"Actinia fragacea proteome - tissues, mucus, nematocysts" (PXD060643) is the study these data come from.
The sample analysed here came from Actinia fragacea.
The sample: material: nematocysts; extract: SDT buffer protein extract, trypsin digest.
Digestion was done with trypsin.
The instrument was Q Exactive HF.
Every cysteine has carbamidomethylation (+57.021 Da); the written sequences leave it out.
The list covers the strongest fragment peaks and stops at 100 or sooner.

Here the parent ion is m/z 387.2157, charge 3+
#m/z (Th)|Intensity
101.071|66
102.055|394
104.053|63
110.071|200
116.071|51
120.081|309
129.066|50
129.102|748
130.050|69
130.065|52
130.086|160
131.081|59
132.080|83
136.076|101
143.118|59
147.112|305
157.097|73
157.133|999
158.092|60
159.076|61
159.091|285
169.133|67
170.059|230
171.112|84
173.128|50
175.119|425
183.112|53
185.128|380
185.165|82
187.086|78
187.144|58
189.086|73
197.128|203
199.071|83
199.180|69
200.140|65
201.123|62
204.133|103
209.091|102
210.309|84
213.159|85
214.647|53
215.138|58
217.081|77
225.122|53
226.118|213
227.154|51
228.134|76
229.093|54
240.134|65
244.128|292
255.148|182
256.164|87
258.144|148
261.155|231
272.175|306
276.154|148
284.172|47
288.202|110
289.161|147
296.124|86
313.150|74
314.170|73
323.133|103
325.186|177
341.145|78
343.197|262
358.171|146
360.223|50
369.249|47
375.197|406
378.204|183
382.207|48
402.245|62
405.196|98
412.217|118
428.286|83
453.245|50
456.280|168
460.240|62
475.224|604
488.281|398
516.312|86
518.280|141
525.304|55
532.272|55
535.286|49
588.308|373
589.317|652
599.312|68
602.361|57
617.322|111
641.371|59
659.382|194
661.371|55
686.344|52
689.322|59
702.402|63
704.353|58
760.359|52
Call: DKVISELNNK
Confidence: 0.99
Next best: none
Modifications: none
Formula: C49H86N14O18
Precursor mass error: +0.7 ppm
Bonds covered: 8 of 9
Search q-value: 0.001
From protein: Major antigen-like (LOC116302485, A0A6P8ILG1)
Stretches of unproven order: D1-K2
Ions assigned: immonium E (102.055), y1-H2O (129.102), y1-NH3 (130.086), y2^2 (131.081), y1 (147.112), b2-H2O (226.118), b2 (244.128), y2 (261.155), b3-H2O (325.186), b3 (343.197), y3-NH3 (358.171), y3 (375.197), a4 (428.286), b4 (456.280), y4 (488.281), b5-H2O (525.304), y5-H2O (599.312), y5 (617.322), y6-H2O (686.344), y6 (704.353)